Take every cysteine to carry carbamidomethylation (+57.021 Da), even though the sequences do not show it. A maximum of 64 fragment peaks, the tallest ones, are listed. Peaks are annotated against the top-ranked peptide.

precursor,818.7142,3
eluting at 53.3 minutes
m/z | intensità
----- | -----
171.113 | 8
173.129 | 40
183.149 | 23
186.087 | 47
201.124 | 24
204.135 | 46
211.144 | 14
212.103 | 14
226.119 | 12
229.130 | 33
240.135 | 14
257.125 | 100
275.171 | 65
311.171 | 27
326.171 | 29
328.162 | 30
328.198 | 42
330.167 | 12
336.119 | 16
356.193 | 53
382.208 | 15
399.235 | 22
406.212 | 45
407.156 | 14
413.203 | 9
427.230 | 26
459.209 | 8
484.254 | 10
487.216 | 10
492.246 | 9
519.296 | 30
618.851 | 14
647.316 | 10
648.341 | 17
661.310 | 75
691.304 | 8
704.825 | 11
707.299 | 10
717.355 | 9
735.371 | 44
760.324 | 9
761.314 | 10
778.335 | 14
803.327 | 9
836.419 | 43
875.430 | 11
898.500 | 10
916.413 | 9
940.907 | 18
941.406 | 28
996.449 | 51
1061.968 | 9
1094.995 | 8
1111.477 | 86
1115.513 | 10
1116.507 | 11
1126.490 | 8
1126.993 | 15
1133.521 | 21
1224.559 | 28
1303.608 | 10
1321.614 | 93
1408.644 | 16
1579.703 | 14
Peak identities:
- internal AV, 171.113
- internal PL-CO, 183.149
- b3, 186.087
- y2, 204.135
- internal PL, 211.144
- a4, 229.130
- b4, 257.125
- y3, 275.171
- internal PLD, 326.171
- a5, 328.198
- internal SEL, 330.167
- internal GYD, 336.119
- b5, 356.193
- a6, 399.235
- y4, 406.212
- internal AGYD, 407.156
- internal SPLD, 413.203
- b6, 427.230
- b7, 484.254
- y5, 519.296
- b8, 647.316
- y6, 648.341
- y12^2, 661.310
- y13^2, 704.825
- y7-H2O, 717.355
- y7, 735.371
- y8, 836.419
- b10, 875.430
- y9, 996.449
- y10, 1111.477
- b13-H2O, 1115.513
- b13-NH3, 1116.507
- b13, 1133.521
- y11, 1224.559
- y12-H2O, 1303.608
- y12, 1321.614
- y13, 1408.644
- y15, 1579.703
Leading candidate: GGAAVAGYDLGNSPLDCTSELMAGK
Estimated probability: 99%
Modified residues: only the fixed ones; Monoisotopic mass: 2453.1203 Da; Precursor mass error: +0.2 ppm; Explained intensity: 76%; Backbone bonds with an ion: 19 of 24; Protein: Probable 2-phosphosulfolactate phosphatase (comB, P73849); Order not shown by the fragments: G1-A3, D9-L10, G11-N12, G24-K25

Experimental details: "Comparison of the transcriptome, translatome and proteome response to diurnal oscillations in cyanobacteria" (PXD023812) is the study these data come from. Sampled organism(s): Synechocystis sp. PCC 6803 substr. GT-I. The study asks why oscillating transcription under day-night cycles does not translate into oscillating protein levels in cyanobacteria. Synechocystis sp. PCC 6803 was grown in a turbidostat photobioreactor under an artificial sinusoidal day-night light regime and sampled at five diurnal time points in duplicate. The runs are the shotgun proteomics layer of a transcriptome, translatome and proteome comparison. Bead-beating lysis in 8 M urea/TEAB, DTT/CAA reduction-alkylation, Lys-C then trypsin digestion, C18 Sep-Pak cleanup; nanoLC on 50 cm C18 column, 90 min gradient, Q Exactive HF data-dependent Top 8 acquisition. Conditions of this sample: strain: PCC 6803 substrain GT-I; material: cells; medium: BG-11; setting: turbidostat photobioreactor, artificial day-night light regime, 7% CO2. Protease for the digest: trypsin. Note that the data were acquired on Q Exactive HF with HCD fragmentation.